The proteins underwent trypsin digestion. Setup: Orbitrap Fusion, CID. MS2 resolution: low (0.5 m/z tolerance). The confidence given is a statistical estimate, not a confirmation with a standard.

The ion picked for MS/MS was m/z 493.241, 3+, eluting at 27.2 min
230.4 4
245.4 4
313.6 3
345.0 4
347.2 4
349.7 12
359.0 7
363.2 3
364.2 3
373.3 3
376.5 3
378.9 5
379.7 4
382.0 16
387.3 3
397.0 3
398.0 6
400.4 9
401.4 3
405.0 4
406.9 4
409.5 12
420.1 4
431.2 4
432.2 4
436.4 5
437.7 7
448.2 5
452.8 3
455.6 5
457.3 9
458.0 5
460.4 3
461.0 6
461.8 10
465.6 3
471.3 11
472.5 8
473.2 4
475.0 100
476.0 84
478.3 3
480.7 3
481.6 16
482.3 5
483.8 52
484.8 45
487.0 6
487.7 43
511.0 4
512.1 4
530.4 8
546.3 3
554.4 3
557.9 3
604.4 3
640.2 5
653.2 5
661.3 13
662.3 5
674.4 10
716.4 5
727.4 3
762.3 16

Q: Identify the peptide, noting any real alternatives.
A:
1. GDK(tmt)GETGEQGDR 0.99

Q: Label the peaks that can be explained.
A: [(347.2, "y3+"), (382.0, "y7++"), (400.4, "b6-H2O++"), (409.5, "b6++"), (457.3, "y4-H2O+"), (475.0, "y9++"), (530.4, "b3+"), (604.4, "y5+"), (661.3, "y6+"), (662.3, "y6+ M+1"), (716.4, "b5+"), (762.3, "y7+")]

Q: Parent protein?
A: Collagen alpha-1(I) chain (Col1a1, P11087), residues 1083 to 1094.